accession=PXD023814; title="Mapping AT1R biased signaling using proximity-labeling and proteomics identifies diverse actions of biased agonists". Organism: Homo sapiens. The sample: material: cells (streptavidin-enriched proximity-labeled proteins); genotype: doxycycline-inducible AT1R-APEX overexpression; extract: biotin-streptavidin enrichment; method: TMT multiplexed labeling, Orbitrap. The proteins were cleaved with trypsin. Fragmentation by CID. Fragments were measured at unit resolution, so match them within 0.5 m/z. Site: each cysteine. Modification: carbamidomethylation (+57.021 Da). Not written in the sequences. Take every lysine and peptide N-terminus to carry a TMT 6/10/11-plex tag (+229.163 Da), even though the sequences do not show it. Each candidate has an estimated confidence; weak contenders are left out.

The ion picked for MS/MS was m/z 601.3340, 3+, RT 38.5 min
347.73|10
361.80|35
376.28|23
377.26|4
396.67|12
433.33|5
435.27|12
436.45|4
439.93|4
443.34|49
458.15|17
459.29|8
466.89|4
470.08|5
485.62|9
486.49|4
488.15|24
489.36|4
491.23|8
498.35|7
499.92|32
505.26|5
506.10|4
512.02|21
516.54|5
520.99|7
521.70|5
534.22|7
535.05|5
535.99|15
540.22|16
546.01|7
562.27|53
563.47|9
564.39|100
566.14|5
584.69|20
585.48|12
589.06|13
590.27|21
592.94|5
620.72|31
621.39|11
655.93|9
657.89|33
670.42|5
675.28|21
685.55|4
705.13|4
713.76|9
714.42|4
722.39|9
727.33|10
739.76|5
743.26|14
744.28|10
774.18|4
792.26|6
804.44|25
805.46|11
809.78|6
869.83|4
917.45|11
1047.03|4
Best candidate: EEPHYIEIWK, firm
Mods: only the fixed ones; Elemental formula: C80[13C]8H130N16[15N]2O22; Monoisotopic mass: 1800.9816 Da; Error: -0.8 ppm; Backbone bonds with an ion: 7 of 9; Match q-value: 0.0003; From protein: Selenocysteine insertion sequence-binding protein 2 (SECISBP2, Q96T21); Organism: Homo sapiens; Observed mass: 1800.980 Da; Order not shown by the fragments: E1-E2, P3-H4
Annotated peaks: 376.28 y1; 562.27 y2; 675.28 y3; 804.44 y4; 917.45 y5; 657.89 y8(2+); 488.15 b2; 361.80 b4(2+); 443.34 b5(2+); 499.92 b6(2+); 564.39 b7(2+); 620.72 b8(2+); 713.76 b9(2+); 470.08 b2-18; 722.39 b4 or y9(2+); 377.26 y1+i; 563.47 y2+i; 805.46 y4+i